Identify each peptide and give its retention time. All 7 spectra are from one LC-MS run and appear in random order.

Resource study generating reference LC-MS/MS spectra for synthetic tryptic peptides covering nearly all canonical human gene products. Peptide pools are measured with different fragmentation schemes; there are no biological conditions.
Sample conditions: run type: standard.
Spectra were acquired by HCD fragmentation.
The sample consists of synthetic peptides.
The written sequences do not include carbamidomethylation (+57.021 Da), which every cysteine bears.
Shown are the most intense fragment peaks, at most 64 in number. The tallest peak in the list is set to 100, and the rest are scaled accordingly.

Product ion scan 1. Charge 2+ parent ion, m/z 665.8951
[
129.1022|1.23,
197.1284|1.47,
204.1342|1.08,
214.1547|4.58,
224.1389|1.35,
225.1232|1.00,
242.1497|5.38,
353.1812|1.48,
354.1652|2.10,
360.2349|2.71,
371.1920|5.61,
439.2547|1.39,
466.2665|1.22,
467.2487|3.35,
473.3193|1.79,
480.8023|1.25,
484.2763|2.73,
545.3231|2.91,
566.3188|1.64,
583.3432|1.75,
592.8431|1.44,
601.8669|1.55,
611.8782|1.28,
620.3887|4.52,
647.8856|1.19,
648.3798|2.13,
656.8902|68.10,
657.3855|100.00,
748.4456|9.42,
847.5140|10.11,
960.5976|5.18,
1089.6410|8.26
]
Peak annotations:
129.10 → y1-H2O
204.13 → y2
214.15 → a2
224.14 → b2-H2O
225.12 → b2-NH3
242.15 → b2
353.18 → b3-H2O
354.17 → b3-NH3
360.23 → y3
371.19 → b3
466.27 → b4-H2O
467.25 → b4-NH3
473.32 → y4
480.80 → y8^2+
484.28 → b4
545.32 → y9^2+
566.32 → b5-NH3
583.34 → b5
592.84 → b10^2+
601.87 → y10^2+
620.39 → y5
656.89 → parent-H2O^2+
657.39 → parent-NH3^2+
748.45 → y6
847.51 → y7
960.60 → y8
1089.64 → y9
Top hit: QLEIVQFIRGK
How sure: confident, 99%
tR = 44.3 min

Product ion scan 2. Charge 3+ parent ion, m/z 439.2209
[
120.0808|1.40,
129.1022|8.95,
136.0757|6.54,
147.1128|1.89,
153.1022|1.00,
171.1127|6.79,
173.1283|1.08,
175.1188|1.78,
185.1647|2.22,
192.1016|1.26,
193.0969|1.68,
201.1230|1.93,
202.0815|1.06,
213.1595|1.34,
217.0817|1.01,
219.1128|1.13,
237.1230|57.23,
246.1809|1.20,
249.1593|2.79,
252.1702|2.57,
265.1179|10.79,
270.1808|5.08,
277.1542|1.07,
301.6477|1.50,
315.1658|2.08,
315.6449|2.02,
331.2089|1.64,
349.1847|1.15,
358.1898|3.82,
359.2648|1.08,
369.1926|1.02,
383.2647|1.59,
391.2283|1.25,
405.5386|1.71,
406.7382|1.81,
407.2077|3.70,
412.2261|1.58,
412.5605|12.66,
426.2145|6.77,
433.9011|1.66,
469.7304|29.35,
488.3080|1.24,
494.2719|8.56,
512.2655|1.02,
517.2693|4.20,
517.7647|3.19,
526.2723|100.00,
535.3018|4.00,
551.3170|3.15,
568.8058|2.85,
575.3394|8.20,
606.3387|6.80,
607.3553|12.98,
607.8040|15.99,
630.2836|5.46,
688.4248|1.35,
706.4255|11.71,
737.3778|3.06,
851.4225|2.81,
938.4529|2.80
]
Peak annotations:
136.08 → imm Y
173.13 → int LS-CO
175.12 → y1
201.12 → int LS
202.08 → int SN
237.12 → a2
249.16 → int YL-CO
265.12 → b2
277.15 → int YL
315.17 → int LSN
369.19 → y6^2+
405.54 → y10^3+
407.21 → y3
426.21 → y7^2+
469.73 → y8^2+
517.27 → y9-H2O^2+
517.76 → y9-NH3^2+
526.27 → y9^2+
535.30 → y4
606.34 → y5
607.80 → y10^2+
737.38 → y6
851.42 → y7
938.45 → y8
Top hit: TYLSNMAKTMR
How sure: confident, 99%
tR = 30.8 min

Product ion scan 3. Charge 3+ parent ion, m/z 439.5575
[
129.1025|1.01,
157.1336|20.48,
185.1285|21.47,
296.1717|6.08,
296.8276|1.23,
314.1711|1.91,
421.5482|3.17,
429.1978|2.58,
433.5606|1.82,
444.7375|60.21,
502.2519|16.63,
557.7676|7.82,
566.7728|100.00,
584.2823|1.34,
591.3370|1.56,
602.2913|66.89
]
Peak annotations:
157.13 → a2
185.13 → b2
296.17 → y4^2+
314.17 → b3
429.20 → b4
444.74 → y7^2+
502.25 → y8^2+
557.77 → y9-H2O^2+
566.77 → y9^2+
591.34 → y4
602.29 → y10^2+
Top hit: LAEDPAEPRYR
How sure: confident, 99%
tR = 21.1 min

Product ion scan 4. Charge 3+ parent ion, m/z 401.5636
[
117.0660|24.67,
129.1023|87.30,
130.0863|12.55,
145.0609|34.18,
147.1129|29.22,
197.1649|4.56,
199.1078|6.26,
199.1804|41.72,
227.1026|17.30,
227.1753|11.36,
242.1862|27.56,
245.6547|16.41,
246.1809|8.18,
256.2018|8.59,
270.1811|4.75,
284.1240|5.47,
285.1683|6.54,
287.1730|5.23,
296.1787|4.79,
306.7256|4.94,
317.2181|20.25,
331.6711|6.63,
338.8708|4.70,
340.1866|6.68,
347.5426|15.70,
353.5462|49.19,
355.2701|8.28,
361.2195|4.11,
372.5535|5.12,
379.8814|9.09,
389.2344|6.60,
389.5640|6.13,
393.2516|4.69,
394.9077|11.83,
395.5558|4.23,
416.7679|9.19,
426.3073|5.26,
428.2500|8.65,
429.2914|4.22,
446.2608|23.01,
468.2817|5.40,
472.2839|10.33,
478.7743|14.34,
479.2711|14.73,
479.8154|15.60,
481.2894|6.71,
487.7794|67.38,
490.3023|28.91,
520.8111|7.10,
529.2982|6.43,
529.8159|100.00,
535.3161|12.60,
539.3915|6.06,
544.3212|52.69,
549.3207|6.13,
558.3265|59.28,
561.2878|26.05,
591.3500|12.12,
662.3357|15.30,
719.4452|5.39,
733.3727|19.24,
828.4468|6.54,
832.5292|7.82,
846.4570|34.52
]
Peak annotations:
117.07 → a2
129.10 → y1-H2O
130.09 → y1-NH3
145.06 → b2
147.11 → y1
245.65 → y4^2+
246.18 → y2
284.12 → int GPE
287.17 → y5-H2O^2+
296.18 → y5^2+
340.19 → int PEL
353.55 → y9^3+
372.55 → y10^3+
393.25 → y3
416.77 → y7^2+
468.28 → int PELK
472.28 → y8-H2O^2+
481.29 → y8^2+
490.30 → y4
520.81 → y9-H2O^2+
529.82 → y9^2+
549.32 → y10-H2O^2+
558.33 → y10^2+
591.35 → y5
719.45 → y6
832.53 → y7
Top hit: SGPELKTPFVK
How sure: confident, 99%
Probably mixed in: LLKLATDEGLK, charge 3, m/z 400.91; its peaks: b2 227.18, y3 317.22, b3 355.27, y4 446.26, b5 539.39, y5 561.29, y6 662.34, y7 733.37, y8 846.46
tR = 31.7 min

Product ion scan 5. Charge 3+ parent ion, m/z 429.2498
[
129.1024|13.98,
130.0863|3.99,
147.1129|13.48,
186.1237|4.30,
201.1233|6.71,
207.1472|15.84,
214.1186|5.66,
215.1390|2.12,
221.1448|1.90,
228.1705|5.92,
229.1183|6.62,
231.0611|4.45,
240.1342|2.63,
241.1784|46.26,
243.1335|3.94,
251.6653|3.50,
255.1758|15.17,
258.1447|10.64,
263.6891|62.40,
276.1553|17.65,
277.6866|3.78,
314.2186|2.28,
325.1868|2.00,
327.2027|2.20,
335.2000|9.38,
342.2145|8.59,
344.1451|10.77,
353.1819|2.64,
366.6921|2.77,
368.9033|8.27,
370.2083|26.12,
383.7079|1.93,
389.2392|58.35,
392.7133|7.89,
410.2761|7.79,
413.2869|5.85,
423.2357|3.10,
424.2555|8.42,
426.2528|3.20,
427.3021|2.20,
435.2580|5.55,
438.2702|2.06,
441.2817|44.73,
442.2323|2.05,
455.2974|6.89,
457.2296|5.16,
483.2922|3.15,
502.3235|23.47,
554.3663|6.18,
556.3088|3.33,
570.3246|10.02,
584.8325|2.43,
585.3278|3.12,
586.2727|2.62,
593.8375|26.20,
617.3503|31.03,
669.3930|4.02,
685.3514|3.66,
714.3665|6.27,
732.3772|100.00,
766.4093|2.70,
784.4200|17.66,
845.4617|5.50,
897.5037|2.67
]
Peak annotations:
129.10 → y1-H2O
130.09 → y1-NH3
147.11 → y1
186.12 → int NV-CO
201.12 → int LD-CO
214.12 → int NV
215.14 → int LE-CO
221.14 → b4^2+
228.17 → b2
229.12 → int LD
231.06 → int DD
243.13 → int LE
251.67 → y4^2+
258.14 → y2-H2O
276.16 → y2
277.69 → b5^2+
314.22 → a3
325.19 → b3-NH3
327.20 → int NVL
335.20 → b6^2+
342.21 → b3
344.15 → int LDD
366.69 → y6^2+
383.71 → b7-H2O^2+
389.24 → y3
392.71 → b7^2+
413.29 → a4
423.24 → y7^2+
424.26 → b4-NH3
441.28 → b4
442.23 → int NVLD
455.30 → int KNVL
457.23 → int LDDI
502.32 → y4
554.37 → b5
570.32 → b10^2+
584.83 → y10-H2O^2+
585.33 → y10-NH3^2+
593.84 → y10^2+
617.35 → y5
669.39 → b6
714.37 → y6-H2O
732.38 → y6
766.41 → b7-H2O
784.42 → b7
845.46 → y7
897.50 → b8
Top hit: VKNVLDDILEK
How sure: confident, 99%
tR = 42.9 min

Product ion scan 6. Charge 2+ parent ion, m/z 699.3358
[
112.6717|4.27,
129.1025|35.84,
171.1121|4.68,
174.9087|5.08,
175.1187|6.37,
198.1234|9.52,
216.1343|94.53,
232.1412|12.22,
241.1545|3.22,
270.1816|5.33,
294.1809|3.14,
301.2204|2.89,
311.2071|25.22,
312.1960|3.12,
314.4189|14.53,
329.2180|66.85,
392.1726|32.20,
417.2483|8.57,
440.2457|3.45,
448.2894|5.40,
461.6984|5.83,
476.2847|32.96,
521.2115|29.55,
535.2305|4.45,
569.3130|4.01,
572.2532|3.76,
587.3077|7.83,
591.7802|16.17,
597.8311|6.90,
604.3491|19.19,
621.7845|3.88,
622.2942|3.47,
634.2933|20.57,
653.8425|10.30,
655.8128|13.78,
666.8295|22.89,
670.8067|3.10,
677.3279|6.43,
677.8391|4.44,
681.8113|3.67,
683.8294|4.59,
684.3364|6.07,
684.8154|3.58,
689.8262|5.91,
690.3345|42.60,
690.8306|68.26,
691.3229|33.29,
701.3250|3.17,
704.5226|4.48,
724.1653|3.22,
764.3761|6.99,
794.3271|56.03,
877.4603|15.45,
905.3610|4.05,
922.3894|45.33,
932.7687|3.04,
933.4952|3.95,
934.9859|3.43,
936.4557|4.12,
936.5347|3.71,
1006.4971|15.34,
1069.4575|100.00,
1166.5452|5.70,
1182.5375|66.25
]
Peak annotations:
175.12 → y1
198.12 → b2-H2O
216.13 → b2
232.14 → y2
301.22 → a3
311.21 → b3-H2O
312.20 → b3-NH3
329.22 → b3
392.17 → y3
448.29 → a4
461.70 → y7^2+
476.28 → b4
521.21 → y4
535.23 → y8^2+
587.31 → b5-NH3
591.78 → y9^2+
604.35 → b5
634.29 → y5
655.81 → y10^2+
690.33 → parent-H2O^2+
690.83 → parent-NH3^2+
764.38 → b6
794.33 → y6
877.46 → b7
905.36 → y7-NH3
922.39 → y7
1006.50 → b8
1069.46 → y8
1166.55 → b9
1182.54 → y9
Top hit: SKIFQCIECGR
How sure: confident, 99%
tR = 28.9 min

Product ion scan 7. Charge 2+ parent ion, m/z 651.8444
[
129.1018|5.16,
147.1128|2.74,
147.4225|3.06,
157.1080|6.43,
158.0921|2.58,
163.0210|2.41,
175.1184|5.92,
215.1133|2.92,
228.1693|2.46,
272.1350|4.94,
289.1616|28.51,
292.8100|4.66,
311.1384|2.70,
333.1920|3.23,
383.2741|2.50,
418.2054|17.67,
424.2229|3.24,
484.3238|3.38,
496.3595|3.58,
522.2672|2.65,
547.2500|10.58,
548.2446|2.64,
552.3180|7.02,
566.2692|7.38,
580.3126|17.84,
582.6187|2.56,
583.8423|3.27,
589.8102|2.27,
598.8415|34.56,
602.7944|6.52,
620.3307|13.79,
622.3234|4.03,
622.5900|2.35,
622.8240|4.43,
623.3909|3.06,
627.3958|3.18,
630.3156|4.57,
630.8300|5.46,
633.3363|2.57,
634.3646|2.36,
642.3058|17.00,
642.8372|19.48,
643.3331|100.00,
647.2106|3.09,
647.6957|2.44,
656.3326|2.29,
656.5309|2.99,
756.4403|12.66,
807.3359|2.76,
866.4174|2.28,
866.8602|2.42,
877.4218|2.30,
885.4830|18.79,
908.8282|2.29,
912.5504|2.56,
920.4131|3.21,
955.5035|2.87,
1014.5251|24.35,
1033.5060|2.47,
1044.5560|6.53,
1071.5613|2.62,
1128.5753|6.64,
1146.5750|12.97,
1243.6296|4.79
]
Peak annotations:
157.11 → y1-H2O
158.09 → y1-NH3
175.12 → y1
215.11 → y2-NH3
272.14 → y3-NH3
289.16 → y3
383.27 → b3
418.21 → y4
496.36 → b4
547.25 → y5
627.40 → b5
642.84 → parent-H2O^2+
643.33 → parent-NH3^2+
756.44 → b6
807.34 → y7
885.48 → b7
920.41 → y8
1014.53 → b8
1033.51 → y9
1071.56 → b9
1128.58 → b10
1146.58 → y10
Top hit: RLLLMEEEGGR
How sure: confident, 99%
tR = 32.1 min